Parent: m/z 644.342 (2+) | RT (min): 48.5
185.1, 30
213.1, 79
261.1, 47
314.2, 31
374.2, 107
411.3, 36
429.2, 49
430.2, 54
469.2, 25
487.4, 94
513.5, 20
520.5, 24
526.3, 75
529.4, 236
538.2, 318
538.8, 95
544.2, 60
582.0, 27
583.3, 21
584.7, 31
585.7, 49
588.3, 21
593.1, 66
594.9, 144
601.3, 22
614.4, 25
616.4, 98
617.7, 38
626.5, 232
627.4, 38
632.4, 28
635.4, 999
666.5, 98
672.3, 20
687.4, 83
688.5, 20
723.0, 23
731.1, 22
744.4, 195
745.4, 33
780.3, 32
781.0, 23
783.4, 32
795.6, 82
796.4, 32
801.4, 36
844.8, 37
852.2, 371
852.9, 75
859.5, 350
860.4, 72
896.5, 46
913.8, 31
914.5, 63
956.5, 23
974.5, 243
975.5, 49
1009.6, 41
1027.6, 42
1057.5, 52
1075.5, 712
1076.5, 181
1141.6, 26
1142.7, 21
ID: VLTDN[+0.9840]GAEILNK
Conf.: confident
Alternative assignments: none close
Mods: deamidation on N5
Elemental formula: C55H94N14O21
Theoretical neutral mass: 1286.6718 Da
Intensity explained: 76%
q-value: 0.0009
Assigned peaks:
185.1, 30 (a2)
213.1, 79 (b2)
261.1, 47 (y2)
314.2, 31 (b3)
374.2, 107 (y3)
411.3, 36 (b4-H2O)
429.2, 49 (b4)
430.2, 54 (y8^2)
469.2, 25 (?)
487.4, 94 (y4)
513.5, 20 (?)
520.5, 24 (?)
526.3, 75 (b5-H2O)
529.4, 236 (y10-H2O^2)
538.2, 318 (y10^2)
538.8, 95 (?)
544.2, 60 (b5)
582.0, 27 (?)
583.3, 21 (b6-H2O)
584.7, 31 (?)
585.7, 49 (?)
588.3, 21 (?)
593.1, 66 (?)
594.9, 144 (y11^2)
601.3, 22 (b6)
614.4, 25 (?)
616.4, 98 (y5)
617.7, 38 (?)
626.5, 232 (?)
627.4, 38 (?)
632.4, 28 (?)
635.4, 999 (precursor-H2O^2)
666.5, 98 (?)
672.3, 20 (b7)
687.4, 83 (y6)
688.5, 20 (y6 isotope)
723.0, 23 (?)
731.1, 22 (?)
744.4, 195 (y7)
745.4, 33 (y7 isotope)
780.3, 32 (?)
781.0, 23 (?)
783.4, 32 (b8-H2O)
795.6, 82 (?)
796.4, 32 (?)
801.4, 36 (b8)
844.8, 37 (?)
852.2, 371 (?)
852.9, 75 (?)
859.5, 350 (y8)
860.4, 72 (y8 isotope)
896.5, 46 (b9-H2O)
913.8, 31 (?)
914.5, 63 (b9)
956.5, 23 (y9-H2O)
974.5, 243 (y9)
975.5, 49 (y9 isotope)
1009.6, 41 (b10-H2O)
1027.6, 42 (b10)
1057.5, 52 (y10-H2O)
1075.5, 712 (y10)
1076.5, 181 (y10 isotope)
1141.6, 26 (b11)
1142.7, 21 (b11 isotope)

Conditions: Protein digestion was performed with trypsin. Acquired on LTQ Orbitrap Velos with CID. MS2 resolution: low (0.5 m/z tolerance).